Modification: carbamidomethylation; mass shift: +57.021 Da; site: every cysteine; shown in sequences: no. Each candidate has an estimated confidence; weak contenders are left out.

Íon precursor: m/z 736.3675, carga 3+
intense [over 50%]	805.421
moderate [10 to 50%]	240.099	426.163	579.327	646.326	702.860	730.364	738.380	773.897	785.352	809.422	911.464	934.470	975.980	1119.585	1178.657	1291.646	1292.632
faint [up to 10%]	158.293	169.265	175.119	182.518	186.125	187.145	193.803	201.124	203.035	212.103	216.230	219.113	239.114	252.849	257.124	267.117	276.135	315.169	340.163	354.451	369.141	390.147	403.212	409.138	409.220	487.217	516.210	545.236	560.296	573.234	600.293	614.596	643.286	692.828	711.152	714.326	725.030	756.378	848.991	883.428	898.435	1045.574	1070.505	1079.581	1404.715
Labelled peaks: 175.119 -> y1 +R, 409.220 -> y3 +FS, 579.327 -> y5 +GI, 805.421 -> y7 +PE, 403.212 -> y7++, 934.470 -> y8 +E, 1119.585 -> y10 +GK, 560.296 -> y10++, 1291.646 -> y12 +GD, 646.326 -> y12++, 1404.715 -> y13 +L, 702.860 -> y13++, 738.380 -> y14++ +A, 773.897 -> y15++ +A, 809.422 -> y16++ +A, 911.464 -> y18++ +GF, 975.980 -> y19++ +E, 257.124 -> b2 +QQ, 239.114 -> b2-H2O, 240.099 -> b2-NH3, 369.141 -> b3-NH3, 426.163 -> b4-NH3, 573.234 -> b5-NH3, 643.286 -> b6-H2O, 714.326 -> b7-H2O, 785.352 -> b8-H2O, 898.435 -> b9-H2O, 1070.505 -> b11-H2O, 692.828 -> b14-H2O++, 730.364 -> parent-H2O+++, 186.125 -> internal GK, 219.113 -> internal FA, 276.135 -> internal GFA, 315.169 -> internal GKE
Candidate: QQEGFAAALGDGKEPEGIFSR
Reliability: 99%
Modifications: none
Molecular formula: C96H147N27O33
Precursor mass error: +6.9 ppm
Bonds covered: 13 of 20
Protein: Large ribosomal subunit protein bL20m (Mrpl20, Q9CQL4)
Protein positions: 124-144
Organism: Mus musculus
Measured neutral mass: 2206.081 Da
Residues the ladder does not order: G4-F5, G10-D11, G12-K13, P15-E16, G17-I18, F19-S20

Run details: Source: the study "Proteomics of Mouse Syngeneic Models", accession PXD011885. Source organism: Mus musculus. The sample: strain: EL4; tumor type: T cell lymphoma; extract: membrane-enriched fraction. Digestion of the proteins employed trypsin. Fragment spectra were generated by HCD and measured on Q Exactive.